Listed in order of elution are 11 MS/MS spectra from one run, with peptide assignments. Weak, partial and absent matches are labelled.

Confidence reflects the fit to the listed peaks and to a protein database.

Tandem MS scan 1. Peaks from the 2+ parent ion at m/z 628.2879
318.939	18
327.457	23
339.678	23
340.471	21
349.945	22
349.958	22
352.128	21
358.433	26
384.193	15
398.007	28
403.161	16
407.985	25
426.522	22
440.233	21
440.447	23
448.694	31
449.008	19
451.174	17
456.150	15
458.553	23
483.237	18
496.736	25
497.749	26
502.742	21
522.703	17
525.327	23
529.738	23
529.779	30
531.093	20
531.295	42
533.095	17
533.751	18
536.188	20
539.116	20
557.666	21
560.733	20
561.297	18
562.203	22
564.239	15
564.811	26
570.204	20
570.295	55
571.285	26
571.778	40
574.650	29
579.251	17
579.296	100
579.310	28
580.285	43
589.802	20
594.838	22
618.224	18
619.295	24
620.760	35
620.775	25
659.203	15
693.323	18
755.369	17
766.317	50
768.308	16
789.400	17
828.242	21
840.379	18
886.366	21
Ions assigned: y6 561.30 | y9 886.37 | y12^2+ 564.24 | b8 766.32 | b9-H3PO4 755.37 | precursor-H3PO4^2+ 579.30
Leading candidate: KGPSS[+79.9663]TGASGQAK, probability 35% or KGPSST[+79.9663]GASGQAK, probability 20% or KGPS[+79.9663]STGASGQAK, probability 15% or KGPSSTGAS[+79.9663]GQAK, probability 15%

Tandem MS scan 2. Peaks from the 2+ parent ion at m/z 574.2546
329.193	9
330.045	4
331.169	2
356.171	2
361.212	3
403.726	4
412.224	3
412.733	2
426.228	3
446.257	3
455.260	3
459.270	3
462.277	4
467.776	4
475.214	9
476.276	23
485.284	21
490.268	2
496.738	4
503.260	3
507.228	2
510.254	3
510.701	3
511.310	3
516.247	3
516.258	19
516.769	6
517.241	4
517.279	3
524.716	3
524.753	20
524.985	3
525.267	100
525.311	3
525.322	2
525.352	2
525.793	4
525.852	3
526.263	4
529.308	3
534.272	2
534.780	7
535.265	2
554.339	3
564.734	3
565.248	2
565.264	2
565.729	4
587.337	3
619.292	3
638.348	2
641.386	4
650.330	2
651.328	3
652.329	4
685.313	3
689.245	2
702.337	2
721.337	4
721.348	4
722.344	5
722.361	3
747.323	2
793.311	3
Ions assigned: y3 329.19 | b5 652.33 | b5-H3PO4 554.34 | b6-H3PO4 721.34 | precursor-H3PO4^2+ 525.27 | precursor-H2O^2+ 565.25
Leading candidate: KRS[+79.9663]SLS[+79.9663]PGR, probability 60% or KRSS[+79.9663]LS[+79.9663]PGR, probability 20%

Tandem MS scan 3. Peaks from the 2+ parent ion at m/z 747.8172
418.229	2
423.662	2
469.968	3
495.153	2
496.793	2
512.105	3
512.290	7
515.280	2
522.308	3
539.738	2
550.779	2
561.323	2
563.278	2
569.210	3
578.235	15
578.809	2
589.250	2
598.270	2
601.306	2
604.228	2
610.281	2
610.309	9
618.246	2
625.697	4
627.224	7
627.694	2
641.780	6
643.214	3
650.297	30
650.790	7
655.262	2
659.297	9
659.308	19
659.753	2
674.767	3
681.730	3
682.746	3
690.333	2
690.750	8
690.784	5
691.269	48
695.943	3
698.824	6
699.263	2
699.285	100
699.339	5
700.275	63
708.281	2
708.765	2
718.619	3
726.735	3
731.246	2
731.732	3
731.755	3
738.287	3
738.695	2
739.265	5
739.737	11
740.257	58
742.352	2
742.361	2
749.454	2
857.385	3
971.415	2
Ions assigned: y4 418.23 | y5 515.28 | b13^2+ 674.77 | y11-NH3^2+ 589.25 | precursor-H3PO4^2+ 698.82
Leading candidate: GNEPGSDRS[+79.9663]PSPSK, probability 45% or GNEPGS[+79.9663]DRSPSPSK, probability 15%

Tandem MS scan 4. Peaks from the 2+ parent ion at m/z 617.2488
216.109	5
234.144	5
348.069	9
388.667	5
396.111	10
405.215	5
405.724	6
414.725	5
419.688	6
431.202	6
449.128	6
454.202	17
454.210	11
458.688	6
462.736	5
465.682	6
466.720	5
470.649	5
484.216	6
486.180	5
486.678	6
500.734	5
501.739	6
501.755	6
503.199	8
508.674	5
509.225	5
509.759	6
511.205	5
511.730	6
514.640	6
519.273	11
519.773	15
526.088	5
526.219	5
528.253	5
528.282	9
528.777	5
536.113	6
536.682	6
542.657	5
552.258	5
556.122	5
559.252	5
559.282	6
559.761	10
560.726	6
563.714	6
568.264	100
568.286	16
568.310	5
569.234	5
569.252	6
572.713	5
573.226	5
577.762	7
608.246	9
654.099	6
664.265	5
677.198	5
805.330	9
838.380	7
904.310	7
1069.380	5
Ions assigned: y2 234.14 | y7 838.38 | y7^2+ 419.69 | y8^2+ 503.20 | b3 396.11 | y8-H3PO4^2+ 454.20 | b7-H3PO4 805.33 | b9-H2O 1069.38 | precursor-H3PO4^2+ 568.26 | precursor-H2O^2+ 608.25
Leading candidate: LDS[+79.9663]PSRS[+79.9663]PSK, probability 60% or LDS[+79.9663]PS[+79.9663]RSPSK, probability 15%

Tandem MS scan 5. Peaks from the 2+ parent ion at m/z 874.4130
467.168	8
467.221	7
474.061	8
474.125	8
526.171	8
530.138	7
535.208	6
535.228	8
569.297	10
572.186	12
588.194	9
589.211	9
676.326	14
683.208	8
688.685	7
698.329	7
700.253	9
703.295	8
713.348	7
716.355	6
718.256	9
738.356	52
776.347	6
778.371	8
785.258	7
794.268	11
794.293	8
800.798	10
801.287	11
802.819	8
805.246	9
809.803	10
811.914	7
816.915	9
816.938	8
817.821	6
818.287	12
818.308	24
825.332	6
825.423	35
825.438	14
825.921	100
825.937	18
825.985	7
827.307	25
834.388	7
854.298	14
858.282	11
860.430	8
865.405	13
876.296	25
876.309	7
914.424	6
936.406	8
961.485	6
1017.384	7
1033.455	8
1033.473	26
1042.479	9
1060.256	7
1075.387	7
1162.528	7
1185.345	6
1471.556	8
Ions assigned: y5 698.33 | y8 1042.48 | y13^2+ 738.36 | b5 467.22 | b11-NH3 1033.46 | precursor-H3PO4^2+ 825.42 | precursor-H2O^2+ 865.41
Leading candidate: GSQPPPAAESQSS[+79.9663]LRR, probability 45% or GSQPPPAAESQS[+79.9663]SLRR, probability 40% or GSQPPPAAES[+79.9663]QSSLRR, probability 5%

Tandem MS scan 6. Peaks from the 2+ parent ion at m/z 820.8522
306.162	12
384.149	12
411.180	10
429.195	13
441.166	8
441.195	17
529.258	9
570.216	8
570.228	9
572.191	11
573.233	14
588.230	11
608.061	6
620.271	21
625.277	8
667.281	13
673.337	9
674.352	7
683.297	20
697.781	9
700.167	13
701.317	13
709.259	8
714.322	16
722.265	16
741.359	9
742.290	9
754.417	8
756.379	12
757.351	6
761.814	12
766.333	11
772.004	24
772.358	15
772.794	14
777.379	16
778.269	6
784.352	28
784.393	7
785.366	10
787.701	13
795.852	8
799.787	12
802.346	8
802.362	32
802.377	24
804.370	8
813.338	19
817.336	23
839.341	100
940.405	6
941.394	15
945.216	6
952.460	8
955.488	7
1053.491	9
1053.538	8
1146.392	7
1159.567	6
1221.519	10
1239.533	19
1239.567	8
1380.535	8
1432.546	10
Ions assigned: y6 742.29 | y7 839.34 | y8 940.41 | y9 1053.49 | y11 1239.53 | y11^2+ 620.27 | b6 588.23 | b7 701.32 | b8 802.36 | y7-H3PO4 741.36 | y9-H3PO4 955.49 | y11-H2O 1221.52 | b4-H2O 384.15 | b5-H2O 441.17 | b6-H2O 570.22 | b7-H2O 683.30 | b8-H2O 784.35
Leading candidate: EGSQGELTPANS[+79.9663]QSR, probability 45% or EGSQGELTPANSQS[+79.9663]R, probability 45%

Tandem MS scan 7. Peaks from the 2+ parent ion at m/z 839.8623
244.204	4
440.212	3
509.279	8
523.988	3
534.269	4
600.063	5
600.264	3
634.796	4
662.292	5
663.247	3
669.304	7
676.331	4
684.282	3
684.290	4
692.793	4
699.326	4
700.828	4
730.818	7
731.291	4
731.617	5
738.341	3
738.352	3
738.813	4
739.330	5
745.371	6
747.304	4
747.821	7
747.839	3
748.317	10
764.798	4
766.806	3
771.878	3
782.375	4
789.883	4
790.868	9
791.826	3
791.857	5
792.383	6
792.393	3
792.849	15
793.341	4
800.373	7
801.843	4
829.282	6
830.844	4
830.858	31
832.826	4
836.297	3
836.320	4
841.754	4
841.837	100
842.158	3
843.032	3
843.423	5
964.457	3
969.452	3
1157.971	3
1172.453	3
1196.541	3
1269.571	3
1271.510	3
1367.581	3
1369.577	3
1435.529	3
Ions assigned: y9 843.42 | y14^2+ 747.82 | b5 509.28 | b6 669.30 | b7 836.30 | b14 1435.53 | y13-H3PO4^2+ 634.80 | y14-H2O^2+ 738.81 | precursor-H3PO4^2+ 790.87 | precursor-H2O^2+ 830.86 | y14^2+ isotope 748.32
Leading candidate: SPQPVC[+57.0215]S[+79.9663]PAGSEGTPK, probability 90%
Mass error: +1.8 ppm

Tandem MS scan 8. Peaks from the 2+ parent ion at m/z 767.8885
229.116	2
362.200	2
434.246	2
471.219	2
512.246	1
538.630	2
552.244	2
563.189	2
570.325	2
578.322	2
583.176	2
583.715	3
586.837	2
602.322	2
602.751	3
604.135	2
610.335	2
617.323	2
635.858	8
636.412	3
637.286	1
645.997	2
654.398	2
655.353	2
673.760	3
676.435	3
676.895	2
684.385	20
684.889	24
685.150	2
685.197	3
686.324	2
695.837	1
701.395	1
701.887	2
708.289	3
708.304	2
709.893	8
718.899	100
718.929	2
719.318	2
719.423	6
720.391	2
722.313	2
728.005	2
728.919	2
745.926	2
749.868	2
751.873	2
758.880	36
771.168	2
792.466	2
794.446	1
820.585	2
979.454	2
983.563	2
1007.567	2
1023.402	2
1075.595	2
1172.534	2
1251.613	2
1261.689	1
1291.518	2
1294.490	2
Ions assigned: y3 362.20 | y6 617.32 | y9 983.56 | y12^2+ 635.86 | y13^2+ 684.39 | b6 708.30 | b6-H3PO4 610.34 | b11-H3PO4 1075.60 | b13-NH3^2+ 686.32 | precursor-H3PO4^2+ 718.90 | precursor-H2O^2+ 758.88 | PSASQ internal 471.22 | y13^2+ isotope 684.89
Leading candidate: S[+79.9663]PVSTRPLPSASQK, probability 90%
Mass error: +4.7 ppm

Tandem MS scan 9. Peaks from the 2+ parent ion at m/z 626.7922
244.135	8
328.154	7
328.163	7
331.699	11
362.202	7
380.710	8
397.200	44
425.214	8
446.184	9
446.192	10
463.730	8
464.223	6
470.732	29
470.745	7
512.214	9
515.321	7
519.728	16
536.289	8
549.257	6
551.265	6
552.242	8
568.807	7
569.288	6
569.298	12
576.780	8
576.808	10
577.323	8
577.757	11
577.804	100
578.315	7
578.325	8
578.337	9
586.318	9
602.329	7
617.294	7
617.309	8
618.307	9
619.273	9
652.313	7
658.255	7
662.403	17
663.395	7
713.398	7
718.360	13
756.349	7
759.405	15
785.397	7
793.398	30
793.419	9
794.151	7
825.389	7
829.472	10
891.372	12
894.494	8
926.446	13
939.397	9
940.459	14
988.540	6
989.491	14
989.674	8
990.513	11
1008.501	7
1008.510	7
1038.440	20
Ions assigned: y8 891.37 | y8^2+ 446.19 | y9 1038.44 | y9^2+ 519.73 | b3 362.20 | y8-H3PO4 793.40 | y8-H3PO4^2+ 397.20 | y9-H3PO4 940.46 | y9-H3PO4^2+ 470.73 | b5-H2O 578.32 | b10-H3PO4 1008.50 | precursor-H3PO4^2+ 577.80
Leading candidate: TIFPHT[+79.9663]AGSNK, probability 55% or TIFPHTAGS[+79.9663]NK, probability 35%

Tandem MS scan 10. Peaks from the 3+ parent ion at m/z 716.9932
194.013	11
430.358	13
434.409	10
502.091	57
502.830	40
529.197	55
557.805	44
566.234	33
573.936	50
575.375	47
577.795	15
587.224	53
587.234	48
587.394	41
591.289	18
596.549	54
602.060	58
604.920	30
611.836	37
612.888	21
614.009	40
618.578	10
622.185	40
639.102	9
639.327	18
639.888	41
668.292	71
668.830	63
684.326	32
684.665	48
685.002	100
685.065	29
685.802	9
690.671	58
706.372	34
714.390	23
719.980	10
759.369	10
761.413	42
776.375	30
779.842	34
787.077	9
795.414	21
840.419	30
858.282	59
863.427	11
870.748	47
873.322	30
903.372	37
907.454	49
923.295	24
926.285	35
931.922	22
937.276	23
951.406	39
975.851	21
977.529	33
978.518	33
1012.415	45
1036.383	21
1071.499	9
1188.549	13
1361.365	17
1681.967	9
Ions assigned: y5 591.29 | y8 1036.38 | y9^2+ 587.22 | b9 863.43 | b14^2+ 779.84 | b17^2+ 951.41 | b8-NH3 759.37 | precursor-H3PO4^3+ 684.33 | precursor-H3PO4^3+ isotope 684.67 | precursor-H3PO4^3+ 2nd isotope 685.00
Leading candidate: SPPRPSPGSLHY[+79.9663]SDEDVTK, probability 90%
Mass error: +2.5 ppm

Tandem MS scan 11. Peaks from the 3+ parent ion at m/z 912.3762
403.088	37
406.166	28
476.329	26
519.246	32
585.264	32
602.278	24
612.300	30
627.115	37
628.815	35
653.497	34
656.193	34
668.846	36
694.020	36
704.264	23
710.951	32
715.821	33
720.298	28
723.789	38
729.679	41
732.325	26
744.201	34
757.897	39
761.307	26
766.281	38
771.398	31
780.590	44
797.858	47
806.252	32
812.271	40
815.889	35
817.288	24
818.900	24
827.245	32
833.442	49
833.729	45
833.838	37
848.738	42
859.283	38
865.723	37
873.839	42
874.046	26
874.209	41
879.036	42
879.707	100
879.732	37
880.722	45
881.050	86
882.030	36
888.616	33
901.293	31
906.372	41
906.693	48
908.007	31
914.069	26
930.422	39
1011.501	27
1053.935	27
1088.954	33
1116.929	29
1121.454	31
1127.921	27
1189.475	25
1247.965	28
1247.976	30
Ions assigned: y7 833.44 | y10^2+ 612.30 | y17^2+ 1116.93 | b13-H2O^2+ 812.27 | precursor-H3PO4^3+ 879.71 | precursor-H2O^3+ 906.37 | precursor-NH3^3+ 906.69
Leading candidate: KLSSSS[+79.9663]EPY[+79.9663]EEDEFNDDQSIKK, probability 20% or KLSS[+79.9663]SSEPY[+79.9663]EEDEFNDDQSIKK, probability 5% or KLSSS[+79.9663]SEPY[+79.9663]EEDEFNDDQSIKK, probability 5% or KLS[+79.9663]SSSEPY[+79.9663]EEDEFNDDQSIKK, probability 5%

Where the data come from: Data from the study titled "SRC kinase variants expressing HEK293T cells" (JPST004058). The sample was taken from Homo sapiens. Peptides were produced with trypsin as the protease.